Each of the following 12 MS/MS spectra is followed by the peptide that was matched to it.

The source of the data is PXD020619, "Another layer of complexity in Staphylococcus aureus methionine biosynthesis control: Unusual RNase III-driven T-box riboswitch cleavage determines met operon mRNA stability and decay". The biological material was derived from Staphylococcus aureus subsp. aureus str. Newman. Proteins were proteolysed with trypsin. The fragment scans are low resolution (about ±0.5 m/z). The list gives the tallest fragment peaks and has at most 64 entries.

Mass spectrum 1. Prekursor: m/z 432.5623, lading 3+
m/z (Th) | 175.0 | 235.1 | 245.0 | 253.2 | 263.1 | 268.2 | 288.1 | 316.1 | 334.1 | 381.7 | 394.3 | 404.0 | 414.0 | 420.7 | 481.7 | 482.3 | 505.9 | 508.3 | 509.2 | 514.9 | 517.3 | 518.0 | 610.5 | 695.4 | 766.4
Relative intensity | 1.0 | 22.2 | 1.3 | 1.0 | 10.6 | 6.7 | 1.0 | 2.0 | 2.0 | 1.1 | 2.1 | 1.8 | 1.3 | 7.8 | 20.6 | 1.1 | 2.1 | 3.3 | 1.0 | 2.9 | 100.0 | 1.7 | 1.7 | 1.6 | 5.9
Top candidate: DFASLLHEDLK[Label:13C(6)15N(2)] (85%)
Molecular formula: C52[13C]6H90N12[15N]2O19
Precursor error: +0.2 ppm
Share of listed intensity explained: 87%
Source protein: Small ribosomal subunit protein uS3 (rpsC, A6QJ86)
Identified fragments:
- 268.2: y2
- 481.7: y8++
- 517.3: y9++
- 394.3: y10+++
- 263.1: b2
- 514.9: b9++
- 508.3: y9-H2O++
- 766.4: b7-H2O
- 505.9: b9-H2O++
- 235.1: a2

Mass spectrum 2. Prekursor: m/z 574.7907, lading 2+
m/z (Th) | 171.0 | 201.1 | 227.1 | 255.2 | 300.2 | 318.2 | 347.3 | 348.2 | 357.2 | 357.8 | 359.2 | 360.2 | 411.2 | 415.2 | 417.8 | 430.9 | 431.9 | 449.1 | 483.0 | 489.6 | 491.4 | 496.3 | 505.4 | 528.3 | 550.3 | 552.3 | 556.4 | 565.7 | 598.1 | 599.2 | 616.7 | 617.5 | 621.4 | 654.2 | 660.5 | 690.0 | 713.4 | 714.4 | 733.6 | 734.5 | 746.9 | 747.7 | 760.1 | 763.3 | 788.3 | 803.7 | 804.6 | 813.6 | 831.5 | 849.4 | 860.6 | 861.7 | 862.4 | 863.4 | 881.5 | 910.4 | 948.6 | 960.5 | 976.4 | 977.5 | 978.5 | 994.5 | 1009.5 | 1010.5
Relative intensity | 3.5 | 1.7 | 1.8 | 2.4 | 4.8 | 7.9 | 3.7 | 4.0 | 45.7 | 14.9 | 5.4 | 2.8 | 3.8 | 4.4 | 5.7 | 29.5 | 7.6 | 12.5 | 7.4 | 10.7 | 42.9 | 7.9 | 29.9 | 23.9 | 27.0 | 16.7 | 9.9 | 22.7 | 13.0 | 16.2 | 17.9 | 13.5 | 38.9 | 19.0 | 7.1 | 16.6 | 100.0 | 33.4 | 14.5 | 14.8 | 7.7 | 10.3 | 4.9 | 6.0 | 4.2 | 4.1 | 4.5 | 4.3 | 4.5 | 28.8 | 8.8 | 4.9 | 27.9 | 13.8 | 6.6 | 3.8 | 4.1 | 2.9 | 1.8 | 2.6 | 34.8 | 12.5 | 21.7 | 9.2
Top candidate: GLEDIATMYK[Label:13C(6)15N(2)] (99%)
Molecular formula: C44[13C]6H81N9[15N]2O17S
Precursor error: -0.5 ppm
Share of listed intensity explained: 25%
Source protein: Catabolite control protein A (ccpA, P67655)
Identified fragments:
- 318.2: y2
- 550.3: y4
- 621.4: y5
- 734.5: y6
- 849.4: y7
- 978.5: y8
- 171.0: b2
- 415.2: b4
- 528.3: b5
- 994.5: b9
- 960.5: y8-H2O
- 976.4: b9-H2O
- 977.5: b9-NH3
- 565.7: p-H2O++

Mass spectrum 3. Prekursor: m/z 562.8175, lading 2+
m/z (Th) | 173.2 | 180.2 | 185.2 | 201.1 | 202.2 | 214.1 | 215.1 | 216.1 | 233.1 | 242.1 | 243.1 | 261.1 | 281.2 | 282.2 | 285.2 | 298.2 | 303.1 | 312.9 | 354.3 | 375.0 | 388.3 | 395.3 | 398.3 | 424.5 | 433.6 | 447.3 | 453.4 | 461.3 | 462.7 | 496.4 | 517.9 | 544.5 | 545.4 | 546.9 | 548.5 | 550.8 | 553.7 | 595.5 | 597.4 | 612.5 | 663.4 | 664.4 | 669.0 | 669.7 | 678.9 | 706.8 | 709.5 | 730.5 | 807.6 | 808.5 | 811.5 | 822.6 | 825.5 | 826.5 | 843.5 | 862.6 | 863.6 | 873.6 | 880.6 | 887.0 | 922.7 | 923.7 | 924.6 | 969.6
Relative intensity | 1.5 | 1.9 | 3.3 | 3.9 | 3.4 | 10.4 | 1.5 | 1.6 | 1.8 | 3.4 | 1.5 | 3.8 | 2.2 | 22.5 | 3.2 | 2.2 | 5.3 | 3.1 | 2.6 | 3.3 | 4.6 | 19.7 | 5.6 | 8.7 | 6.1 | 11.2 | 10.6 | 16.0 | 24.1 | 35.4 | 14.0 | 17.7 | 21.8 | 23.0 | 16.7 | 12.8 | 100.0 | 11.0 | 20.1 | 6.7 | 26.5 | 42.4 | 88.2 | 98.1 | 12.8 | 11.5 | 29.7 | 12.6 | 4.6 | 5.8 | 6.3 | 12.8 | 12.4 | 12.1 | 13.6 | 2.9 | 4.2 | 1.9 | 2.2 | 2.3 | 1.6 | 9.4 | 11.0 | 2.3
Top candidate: SNTLNVTLPR[Label:13C(6)15N(4)] (99%)
Molecular formula: C41[13C]6H83N11[15N]4O16
Precursor error: -1.8 ppm
Share of listed intensity explained: 35%
Source protein: Monooxygenase family protein (NWMN_2206, A0A0H3KID8)
Identified fragments:
- 282.2: y2
- 395.3: y3
- 496.4: y4
- 595.5: y5
- 298.2: y5++
- 709.5: y6
- 822.6: y7
- 923.7: y8
- 303.1: b3
- 730.5: b7
- 843.5: b8
- 453.4: y8-H2O++
- 285.2: b3-H2O
- 398.3: b4-H2O
- 612.5: b6-NH3
- 825.5: b8-H2O
- 388.3: a4
- 553.7: p-H2O++

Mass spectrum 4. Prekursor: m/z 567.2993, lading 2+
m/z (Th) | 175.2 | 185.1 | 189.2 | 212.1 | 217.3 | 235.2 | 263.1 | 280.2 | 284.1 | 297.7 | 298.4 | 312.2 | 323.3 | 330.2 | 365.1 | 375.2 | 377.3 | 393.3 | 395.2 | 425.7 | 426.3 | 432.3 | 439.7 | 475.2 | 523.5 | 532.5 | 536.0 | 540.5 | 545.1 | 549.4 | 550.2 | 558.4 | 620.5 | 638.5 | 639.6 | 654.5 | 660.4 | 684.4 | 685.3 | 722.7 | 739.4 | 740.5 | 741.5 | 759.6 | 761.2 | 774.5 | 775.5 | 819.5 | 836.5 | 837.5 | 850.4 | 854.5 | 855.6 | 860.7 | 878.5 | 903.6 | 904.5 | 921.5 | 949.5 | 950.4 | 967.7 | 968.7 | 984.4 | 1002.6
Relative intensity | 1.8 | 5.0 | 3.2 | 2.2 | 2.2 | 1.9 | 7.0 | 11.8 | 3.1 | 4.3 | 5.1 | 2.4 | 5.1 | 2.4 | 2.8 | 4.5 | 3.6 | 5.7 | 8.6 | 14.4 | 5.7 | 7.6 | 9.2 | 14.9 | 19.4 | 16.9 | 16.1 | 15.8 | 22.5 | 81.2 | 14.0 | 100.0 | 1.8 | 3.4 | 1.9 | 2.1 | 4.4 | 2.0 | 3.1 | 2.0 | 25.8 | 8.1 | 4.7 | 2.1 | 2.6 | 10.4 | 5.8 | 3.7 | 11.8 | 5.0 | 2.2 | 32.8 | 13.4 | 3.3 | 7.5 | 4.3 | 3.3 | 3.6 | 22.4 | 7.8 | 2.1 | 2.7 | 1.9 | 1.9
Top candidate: IR[Label:13C(6)15N(4)]DTASSHAR[Label:13C(6)15N(4)] (99%)
Molecular formula: C32[13C]12H76N10[15N]8O16
Precursor error: -1.0 ppm
Share of listed intensity explained: 63%
Source protein: ATP-dependent 6-phosphofructokinase (pfkA, A6QHN3)
Identified fragments:
- 185.1: y1
- 393.3: y3
- 638.5: y6
- 739.4: y7
- 854.5: y8
- 280.2: b2
- 395.2: b3
- 654.5: b6
- 878.5: b8
- 439.7: b8++
- 949.5: b9
- 475.2: b9++
- 375.2: y3-H2O
- 263.1: b2-NH3
- 377.3: b3-H2O
- 549.4: b5-H2O
- 850.4: a8
- 921.5: a9
- 558.4: p-H2O++
- 550.2: b5-H2O iso1
- 639.6: y6 iso1
- 740.5: y7 iso1
- 855.6: y8 iso1
- 950.4: b9 iso1

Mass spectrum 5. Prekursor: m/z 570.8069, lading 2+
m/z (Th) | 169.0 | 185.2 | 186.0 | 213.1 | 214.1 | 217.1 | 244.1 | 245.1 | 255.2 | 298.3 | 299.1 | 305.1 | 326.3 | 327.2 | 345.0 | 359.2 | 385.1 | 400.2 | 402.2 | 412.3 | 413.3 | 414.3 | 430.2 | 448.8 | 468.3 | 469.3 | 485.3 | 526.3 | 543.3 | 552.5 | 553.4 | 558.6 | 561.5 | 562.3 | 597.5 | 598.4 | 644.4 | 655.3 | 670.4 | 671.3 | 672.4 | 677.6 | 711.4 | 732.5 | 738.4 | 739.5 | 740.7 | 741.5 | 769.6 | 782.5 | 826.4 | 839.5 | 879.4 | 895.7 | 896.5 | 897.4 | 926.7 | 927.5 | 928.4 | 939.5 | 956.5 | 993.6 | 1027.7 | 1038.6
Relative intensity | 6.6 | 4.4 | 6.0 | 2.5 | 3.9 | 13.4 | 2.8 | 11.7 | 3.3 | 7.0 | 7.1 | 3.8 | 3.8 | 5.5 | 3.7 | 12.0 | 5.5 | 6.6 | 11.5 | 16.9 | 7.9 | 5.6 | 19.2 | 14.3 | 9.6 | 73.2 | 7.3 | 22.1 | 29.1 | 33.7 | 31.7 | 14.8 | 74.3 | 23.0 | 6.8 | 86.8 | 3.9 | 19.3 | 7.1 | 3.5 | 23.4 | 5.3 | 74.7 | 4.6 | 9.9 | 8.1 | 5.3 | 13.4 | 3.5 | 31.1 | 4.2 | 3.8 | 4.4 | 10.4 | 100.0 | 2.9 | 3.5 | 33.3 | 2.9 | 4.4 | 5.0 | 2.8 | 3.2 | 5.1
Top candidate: LMNALEGNLR[Label:13C(6)15N(4)] (99%)
Molecular formula: C41[13C]6H83N11[15N]4O15S
Precursor error: -0.4 ppm
Share of listed intensity explained: 67%
Source protein: Hydrolase ydeN (NWMN_1722, A0A0H3KHA1)
Identified fragments:
- 185.2: y1
- 298.3: y2
- 412.3: y3
- 469.3: y4
- 598.4: y5
- 711.4: y6
- 782.5: y7
- 896.5: y8
- 448.8: y8++
- 245.1: b2
- 359.2: b3
- 430.2: b4
- 543.3: b5
- 672.4: b6
- 956.5: b9
- 879.4: y8-NH3
- 526.3: b5-NH3
- 655.3: b6-NH3
- 826.4: b8-NH3
- 939.5: b9-NH3
- 217.1: a2
- 402.2: a4
- 644.4: a6
- 561.5: p-H2O++
- 897.4: y8 iso1

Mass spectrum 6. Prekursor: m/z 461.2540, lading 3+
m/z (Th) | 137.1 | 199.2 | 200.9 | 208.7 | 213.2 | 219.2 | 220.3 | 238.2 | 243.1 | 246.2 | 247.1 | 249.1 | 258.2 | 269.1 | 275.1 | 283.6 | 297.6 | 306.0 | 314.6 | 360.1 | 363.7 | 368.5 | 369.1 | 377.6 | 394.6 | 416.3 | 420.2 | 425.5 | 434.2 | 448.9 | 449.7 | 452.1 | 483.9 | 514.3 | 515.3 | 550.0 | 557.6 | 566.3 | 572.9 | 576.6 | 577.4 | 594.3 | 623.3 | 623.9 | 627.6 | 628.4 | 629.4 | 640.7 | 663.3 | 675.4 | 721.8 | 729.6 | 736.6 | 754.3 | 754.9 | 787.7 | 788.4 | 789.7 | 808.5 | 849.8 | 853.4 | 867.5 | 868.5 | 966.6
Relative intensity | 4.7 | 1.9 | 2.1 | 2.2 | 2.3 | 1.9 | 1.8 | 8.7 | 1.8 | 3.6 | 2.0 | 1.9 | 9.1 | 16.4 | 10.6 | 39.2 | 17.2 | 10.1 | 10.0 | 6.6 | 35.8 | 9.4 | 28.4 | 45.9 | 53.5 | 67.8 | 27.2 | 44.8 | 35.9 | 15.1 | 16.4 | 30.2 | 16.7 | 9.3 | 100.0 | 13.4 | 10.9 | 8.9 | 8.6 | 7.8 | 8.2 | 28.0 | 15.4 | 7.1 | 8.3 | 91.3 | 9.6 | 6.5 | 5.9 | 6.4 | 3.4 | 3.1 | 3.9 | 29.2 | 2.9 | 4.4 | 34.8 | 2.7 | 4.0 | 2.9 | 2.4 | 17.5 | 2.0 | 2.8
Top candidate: TK[Label:13C(6)15N(2)]ENIC[Carbamidomethyl]IVFGGK[Label:13C(6)15N(2)] (99%)
Molecular formula: C48[13C]12H100N12[15N]4O18S
Precursor error: -0.3 ppm
Share of listed intensity explained: 63%
Source protein: D-alanine--D-alanine ligase (ddl, A6QIS7)
Identified fragments:
- 269.1: y3
- 416.3: y4
- 208.7: y4++
- 515.3: y5
- 258.2: y5++
- 628.4: y6
- 314.6: y6++
- 788.4: y7
- 394.6: y7++
- 572.9: y10++
- 640.7: y11++
- 238.2: b2
- 594.3: b5
- 297.6: b5++
- 754.3: b6
- 377.6: b6++
- 867.5: b7
- 434.2: b7++
- 966.6: b8
- 483.9: b8++
- 557.6: b9++
- 137.1: y1-H2O
- 369.1: b6-NH3++ or b6-H2O++
- 629.4: y6 iso1
- 868.5: b7 iso1

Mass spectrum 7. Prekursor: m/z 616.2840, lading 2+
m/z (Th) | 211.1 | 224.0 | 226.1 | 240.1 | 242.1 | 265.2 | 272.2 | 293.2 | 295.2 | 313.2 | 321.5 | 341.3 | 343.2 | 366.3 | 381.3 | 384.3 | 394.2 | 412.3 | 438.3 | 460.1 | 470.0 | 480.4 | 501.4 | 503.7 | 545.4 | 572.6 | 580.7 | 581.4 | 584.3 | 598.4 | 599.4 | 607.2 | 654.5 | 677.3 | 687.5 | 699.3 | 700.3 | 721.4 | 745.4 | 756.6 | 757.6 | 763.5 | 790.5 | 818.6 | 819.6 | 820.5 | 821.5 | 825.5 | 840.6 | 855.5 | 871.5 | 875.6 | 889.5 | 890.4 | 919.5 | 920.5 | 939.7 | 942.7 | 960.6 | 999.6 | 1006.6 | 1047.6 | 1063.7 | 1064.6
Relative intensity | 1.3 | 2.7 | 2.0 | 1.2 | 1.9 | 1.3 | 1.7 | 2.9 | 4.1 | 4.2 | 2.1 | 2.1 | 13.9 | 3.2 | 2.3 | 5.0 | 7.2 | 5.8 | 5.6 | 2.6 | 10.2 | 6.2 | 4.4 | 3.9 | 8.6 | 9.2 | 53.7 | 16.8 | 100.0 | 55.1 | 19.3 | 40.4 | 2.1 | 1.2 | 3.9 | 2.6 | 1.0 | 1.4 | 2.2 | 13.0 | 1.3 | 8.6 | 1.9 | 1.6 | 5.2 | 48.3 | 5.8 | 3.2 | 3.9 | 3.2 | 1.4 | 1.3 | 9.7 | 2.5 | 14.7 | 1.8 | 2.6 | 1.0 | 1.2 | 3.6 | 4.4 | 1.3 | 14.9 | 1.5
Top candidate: APGSVGM[Oxidation]ASDASR[Label:13C(6)15N(4)] (99%)
Molecular formula: C41[13C]6H80N12[15N]4O20S
Precursor error: -0.3 ppm
Share of listed intensity explained: 62%
Source protein: Large ribosomal subunit protein uL3 (rplC, A6QJ92)
Identified fragments:
- 343.2: y3
- 545.4: y5
- 763.5: y7
- 820.5: y8
- 919.5: y9
- 1006.6: y10
- 1063.7: y11
- 580.7: y12++
- 226.1: b3
- 313.2: b4
- 412.3: b5
- 687.5: b8
- 889.5: b10
- 1047.6: b12
- 745.4: y7-H2O
- 295.2: b4-H2O
- 394.2: b5-H2O
- 598.4: b7-H2O
- 756.6: b9-H2O
- 384.3: a5
- 607.2: p-H2O++
- 599.4: b7-H2O iso1
- 757.6: b9-H2O iso1
- 821.5: y8 iso1
- 890.4: b10 iso1
- 920.5: y9 iso1
- 1064.6: y11 iso1

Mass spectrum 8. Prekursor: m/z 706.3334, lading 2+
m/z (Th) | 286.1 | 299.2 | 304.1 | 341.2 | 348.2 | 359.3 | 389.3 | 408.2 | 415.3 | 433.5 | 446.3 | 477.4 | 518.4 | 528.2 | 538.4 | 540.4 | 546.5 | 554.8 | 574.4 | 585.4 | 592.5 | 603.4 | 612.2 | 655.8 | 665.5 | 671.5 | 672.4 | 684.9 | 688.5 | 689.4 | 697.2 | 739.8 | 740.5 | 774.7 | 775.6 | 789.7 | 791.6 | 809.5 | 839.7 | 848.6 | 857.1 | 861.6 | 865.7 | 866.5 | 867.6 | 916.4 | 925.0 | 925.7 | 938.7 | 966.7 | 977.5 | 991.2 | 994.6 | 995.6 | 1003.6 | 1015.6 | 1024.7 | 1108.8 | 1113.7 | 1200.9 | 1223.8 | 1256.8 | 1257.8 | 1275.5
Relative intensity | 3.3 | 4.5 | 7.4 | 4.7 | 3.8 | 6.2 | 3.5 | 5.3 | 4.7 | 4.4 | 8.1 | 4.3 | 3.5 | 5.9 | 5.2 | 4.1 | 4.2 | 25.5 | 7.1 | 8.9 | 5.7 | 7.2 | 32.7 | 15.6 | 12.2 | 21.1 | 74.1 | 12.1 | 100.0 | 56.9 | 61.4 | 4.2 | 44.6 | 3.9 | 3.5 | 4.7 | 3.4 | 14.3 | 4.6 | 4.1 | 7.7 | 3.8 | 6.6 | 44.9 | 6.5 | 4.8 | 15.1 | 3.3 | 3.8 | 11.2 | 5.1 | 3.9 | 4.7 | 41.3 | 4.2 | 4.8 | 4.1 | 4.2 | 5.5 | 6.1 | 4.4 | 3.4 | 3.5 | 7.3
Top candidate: TSDIEGHPEFSGK[Label:13C(6)15N(2)] (99%)
Molecular formula: C54[13C]6H90N14[15N]2O23
Precursor error: +1.1 ppm
Share of listed intensity explained: 54%
Source protein: DNA ligase (ligA, A6QID2)
Identified fragments:
- 299.2: y3
- 446.3: y4
- 672.4: y6
- 809.5: y7
- 866.5: y8
- 995.6: y9
- 1108.8: y10
- 554.8: y10++
- 1223.8: y11
- 612.2: y11++
- 655.8: y12++
- 304.1: b3
- 603.4: b6
- 740.5: b7
- 966.7: b9
- 1113.7: b10
- 1257.8: b12
- 791.6: y7-H2O
- 848.6: y8-H2O
- 977.5: y9-H2O
- 585.4: b6-H2O
- 389.3: a4
- 518.4: a5
- 697.2: p-H2O++
- 867.6: y8 iso1

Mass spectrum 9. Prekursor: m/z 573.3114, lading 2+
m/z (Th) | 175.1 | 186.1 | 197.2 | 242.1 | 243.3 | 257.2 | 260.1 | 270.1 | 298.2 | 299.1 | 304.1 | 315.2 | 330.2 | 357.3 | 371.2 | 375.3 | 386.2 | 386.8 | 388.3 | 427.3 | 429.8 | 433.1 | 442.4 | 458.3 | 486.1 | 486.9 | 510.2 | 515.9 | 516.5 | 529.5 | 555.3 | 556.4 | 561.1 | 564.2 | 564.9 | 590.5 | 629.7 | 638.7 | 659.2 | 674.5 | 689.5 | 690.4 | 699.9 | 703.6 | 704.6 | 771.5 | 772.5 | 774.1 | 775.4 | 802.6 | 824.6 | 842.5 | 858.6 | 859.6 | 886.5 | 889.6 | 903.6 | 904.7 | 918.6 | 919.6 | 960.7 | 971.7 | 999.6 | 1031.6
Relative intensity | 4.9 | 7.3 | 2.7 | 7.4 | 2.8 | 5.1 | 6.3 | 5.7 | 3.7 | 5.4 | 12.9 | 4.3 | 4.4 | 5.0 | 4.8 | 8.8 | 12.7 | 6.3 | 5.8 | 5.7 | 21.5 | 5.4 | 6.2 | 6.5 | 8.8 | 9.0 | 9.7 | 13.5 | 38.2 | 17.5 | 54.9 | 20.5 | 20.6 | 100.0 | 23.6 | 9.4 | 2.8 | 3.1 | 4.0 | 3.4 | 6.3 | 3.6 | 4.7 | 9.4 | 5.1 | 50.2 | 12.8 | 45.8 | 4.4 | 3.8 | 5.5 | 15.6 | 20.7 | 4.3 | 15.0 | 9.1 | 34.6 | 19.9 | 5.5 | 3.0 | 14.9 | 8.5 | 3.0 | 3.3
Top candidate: SSLSPLKEER (99%)
Molecular formula: C48H84N14O18
Precursor error: -0.5 ppm
Share of listed intensity explained: 37%
Source protein: 3-isopropylmalate dehydrogenase (leuB, P65100)
Identified fragments:
- 304.1: y2
- 433.1: y3
- 674.5: y5
- 771.5: y6
- 386.2: y6++
- 858.6: y7
- 429.8: y7++
- 375.3: b4
- 842.5: b8
- 270.1: b3-H2O
- 357.3: b4-H2O
- 824.6: b8-H2O
- 260.1: a3
- 971.7: y8 or b9
- 564.2: p-H2O++
- 772.5: y6 iso1
- 859.6: y7 iso1

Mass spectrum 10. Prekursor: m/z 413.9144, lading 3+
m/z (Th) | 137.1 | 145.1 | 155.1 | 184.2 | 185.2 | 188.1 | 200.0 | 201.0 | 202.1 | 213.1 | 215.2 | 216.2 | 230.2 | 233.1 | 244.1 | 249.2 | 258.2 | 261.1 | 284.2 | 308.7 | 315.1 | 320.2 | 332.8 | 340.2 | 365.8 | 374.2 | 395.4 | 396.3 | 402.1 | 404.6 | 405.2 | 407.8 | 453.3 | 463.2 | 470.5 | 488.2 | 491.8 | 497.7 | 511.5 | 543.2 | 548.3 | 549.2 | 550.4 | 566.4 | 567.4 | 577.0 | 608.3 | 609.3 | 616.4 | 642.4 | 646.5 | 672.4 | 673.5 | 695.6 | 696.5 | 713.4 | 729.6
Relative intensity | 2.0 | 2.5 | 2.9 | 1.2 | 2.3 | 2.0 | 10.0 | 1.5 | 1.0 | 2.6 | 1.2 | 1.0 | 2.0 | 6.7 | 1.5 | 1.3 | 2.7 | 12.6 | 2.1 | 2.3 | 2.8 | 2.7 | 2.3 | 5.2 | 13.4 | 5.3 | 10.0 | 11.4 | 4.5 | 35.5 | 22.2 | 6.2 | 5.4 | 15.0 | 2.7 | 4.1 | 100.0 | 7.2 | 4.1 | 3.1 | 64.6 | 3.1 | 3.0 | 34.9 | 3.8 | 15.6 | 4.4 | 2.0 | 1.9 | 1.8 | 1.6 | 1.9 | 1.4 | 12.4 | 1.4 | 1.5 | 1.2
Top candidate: SGIGPVIHNPIK[Label:13C(6)15N(2)] (99%)
Molecular formula: C50[13C]6H94N14[15N]2O15
Precursor error: -1.0 ppm
Share of listed intensity explained: 43%
Source protein: Uroporphyrinogen decarboxylase (hemE, A6QI15)
Identified fragments:
- 155.1: y1
- 463.2: y8++
- 491.8: y9++
- 548.3: y10++
- 577.0: y11++
- 145.1: b2
- 258.2: b3
- 315.1: b4
- 137.1: y1-H2O

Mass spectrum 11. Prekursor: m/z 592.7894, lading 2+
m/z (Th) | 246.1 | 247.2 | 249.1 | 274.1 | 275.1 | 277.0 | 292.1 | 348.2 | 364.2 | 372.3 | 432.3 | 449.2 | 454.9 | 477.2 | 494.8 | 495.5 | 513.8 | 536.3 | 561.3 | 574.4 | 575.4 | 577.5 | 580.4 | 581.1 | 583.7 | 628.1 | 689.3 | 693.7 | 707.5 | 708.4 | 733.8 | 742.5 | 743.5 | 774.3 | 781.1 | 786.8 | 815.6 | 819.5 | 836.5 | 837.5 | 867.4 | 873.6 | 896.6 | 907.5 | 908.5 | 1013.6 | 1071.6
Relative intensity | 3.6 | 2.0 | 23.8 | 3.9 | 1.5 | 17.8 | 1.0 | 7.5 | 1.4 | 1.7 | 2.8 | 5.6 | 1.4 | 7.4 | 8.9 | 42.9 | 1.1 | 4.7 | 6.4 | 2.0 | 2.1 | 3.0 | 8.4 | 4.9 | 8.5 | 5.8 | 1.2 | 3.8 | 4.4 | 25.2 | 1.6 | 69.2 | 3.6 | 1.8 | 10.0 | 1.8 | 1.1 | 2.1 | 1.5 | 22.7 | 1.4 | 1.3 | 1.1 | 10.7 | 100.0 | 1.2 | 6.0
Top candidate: LYAEFENYK[Label:13C(6)15N(2)] (99%)
Molecular formula: C50[13C]6H77N9[15N]2O17
Precursor error: +0.1 ppm
Share of listed intensity explained: 54%
Source protein: Protein GrpE (grpE, A6QHC4)
Identified fragments:
- 432.3: y3
- 561.3: y4
- 708.4: y5
- 837.5: y6
- 908.5: y7
- 1071.6: y8
- 536.3: y8++
- 277.0: b2
- 348.2: b3
- 477.2: b4
- 867.4: b7
- 819.5: y6-H2O
- 249.1: a2
- 449.2: a4
- 583.7: p-H2O++

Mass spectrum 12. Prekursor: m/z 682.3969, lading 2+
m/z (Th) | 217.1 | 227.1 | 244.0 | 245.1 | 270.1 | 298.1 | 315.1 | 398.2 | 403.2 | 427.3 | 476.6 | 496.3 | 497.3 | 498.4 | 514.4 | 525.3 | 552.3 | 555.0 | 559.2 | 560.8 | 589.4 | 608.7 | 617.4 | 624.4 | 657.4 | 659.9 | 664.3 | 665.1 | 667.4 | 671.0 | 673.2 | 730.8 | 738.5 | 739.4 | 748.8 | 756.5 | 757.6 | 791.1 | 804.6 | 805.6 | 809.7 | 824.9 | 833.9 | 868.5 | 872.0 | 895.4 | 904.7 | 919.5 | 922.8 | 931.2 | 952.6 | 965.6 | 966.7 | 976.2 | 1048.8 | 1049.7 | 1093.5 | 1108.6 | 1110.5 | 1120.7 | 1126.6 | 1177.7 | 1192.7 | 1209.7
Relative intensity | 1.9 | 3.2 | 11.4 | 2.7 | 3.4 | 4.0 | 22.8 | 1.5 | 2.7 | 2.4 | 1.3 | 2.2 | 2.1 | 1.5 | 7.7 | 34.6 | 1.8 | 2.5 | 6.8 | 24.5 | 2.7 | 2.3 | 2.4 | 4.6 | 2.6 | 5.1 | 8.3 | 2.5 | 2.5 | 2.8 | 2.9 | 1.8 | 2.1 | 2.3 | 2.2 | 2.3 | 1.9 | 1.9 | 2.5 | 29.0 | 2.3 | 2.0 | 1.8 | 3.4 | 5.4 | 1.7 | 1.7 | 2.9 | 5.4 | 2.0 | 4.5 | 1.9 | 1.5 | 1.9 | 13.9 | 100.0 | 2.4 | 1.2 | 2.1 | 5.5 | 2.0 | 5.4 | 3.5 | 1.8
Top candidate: WGAPFPVIEIVK[Label:13C(6)15N(2)] (99%)
Molecular formula: C62[13C]6H102N12[15N]2O15
Precursor error: +0.1 ppm
Share of listed intensity explained: 64%
Source protein: Uncharacterized protein (NWMN_0842, A0A0H3K7S4)
Identified fragments:
- 496.3: y4
- 805.6: y7
- 952.6: y8
- 1049.7: y9
- 525.3: y9++
- 1120.7: y10
- 560.8: y10++
- 1177.7: y11
- 589.4: y11++
- 244.0: b2
- 315.1: b3
- 559.2: b5
- 868.5: b8
- 1110.5: b10
- 1209.7: b11